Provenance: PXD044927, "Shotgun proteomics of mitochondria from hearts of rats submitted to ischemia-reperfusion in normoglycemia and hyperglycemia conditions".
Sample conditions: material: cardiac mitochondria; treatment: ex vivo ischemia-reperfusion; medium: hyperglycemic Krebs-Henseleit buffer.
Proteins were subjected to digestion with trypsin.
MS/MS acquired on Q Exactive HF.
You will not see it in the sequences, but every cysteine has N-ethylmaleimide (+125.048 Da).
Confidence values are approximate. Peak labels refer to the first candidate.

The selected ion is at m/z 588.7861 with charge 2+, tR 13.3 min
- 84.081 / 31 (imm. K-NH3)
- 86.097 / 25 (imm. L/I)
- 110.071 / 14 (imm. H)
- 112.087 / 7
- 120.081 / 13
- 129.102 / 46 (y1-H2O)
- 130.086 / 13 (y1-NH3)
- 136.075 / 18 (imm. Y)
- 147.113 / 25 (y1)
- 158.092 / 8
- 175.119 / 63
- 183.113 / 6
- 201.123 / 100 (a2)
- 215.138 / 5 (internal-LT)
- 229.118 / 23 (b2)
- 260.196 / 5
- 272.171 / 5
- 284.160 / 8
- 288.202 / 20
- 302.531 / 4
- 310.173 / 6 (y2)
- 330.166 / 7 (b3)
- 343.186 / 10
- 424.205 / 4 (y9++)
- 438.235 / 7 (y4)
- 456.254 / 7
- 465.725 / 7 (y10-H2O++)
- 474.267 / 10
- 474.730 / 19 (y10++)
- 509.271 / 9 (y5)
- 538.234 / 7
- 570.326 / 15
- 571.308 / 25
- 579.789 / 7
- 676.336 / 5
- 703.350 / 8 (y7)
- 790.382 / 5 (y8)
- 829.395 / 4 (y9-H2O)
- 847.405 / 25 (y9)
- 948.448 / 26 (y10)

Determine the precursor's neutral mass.
The expression (m/z − 1.00728) × 2 evaluates to 1175.558 Da.

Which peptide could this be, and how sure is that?
#1 DLTGSGHAGAYK, probability 0.99

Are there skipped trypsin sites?
It has none.